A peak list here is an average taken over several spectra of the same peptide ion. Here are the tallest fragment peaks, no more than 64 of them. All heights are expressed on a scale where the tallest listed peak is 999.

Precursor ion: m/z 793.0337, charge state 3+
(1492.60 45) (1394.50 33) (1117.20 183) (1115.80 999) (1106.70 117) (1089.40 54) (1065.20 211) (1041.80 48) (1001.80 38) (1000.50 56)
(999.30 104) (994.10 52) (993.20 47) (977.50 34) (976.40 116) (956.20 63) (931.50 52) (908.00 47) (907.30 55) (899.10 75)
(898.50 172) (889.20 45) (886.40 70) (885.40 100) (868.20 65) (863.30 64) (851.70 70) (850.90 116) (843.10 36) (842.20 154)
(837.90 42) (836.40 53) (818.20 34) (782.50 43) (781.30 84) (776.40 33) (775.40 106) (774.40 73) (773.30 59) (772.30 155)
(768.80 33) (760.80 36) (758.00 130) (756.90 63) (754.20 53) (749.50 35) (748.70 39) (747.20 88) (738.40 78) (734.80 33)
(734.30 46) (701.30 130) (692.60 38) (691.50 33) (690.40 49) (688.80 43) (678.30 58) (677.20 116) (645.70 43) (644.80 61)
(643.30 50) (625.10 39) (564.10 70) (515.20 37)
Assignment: YDEGVIGELLC(+57.02)SGVIEQHETE
Chance of being right: 0.99
Modified residues: carbamidomethylation on C11; Calculated monoisotopic mass: 2376.0791 Da; Source protein: Succinyl-CoA:glutarate CoA-transferase (Sugct, Q68FU4); Protein positions: 416-436; Taxon: Rattus norvegicus
Interpreted peaks: b20(2+) 1115.80, b19(2+) 1065.20, y16-18(2+) 898.50, y6 772.30, y15-18(2+) or y15-17(2+) 842.20, y12(2+) 701.30, y13(2+) 758.00, b20-18(2+) 1106.70, y15(2+) 850.90, b9 976.40, b6 677.20, y7 885.40, b14(2+) 747.20, b5 564.10, y7 iso1 886.40, b8 863.30, y11(2+) 644.80, y6 iso1 773.30, b6 iso1 678.30, y16(2+) 907.30, b10 1089.40, y6-18 754.20, y5 643.30, b7 734.30, b14 1492.60, y4 515.20, b9 iso1 977.50

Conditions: Sample origin: Rattus norvegicus. These are CID spectra. Fragment masses are of low resolution, good to about 0.5 m/z.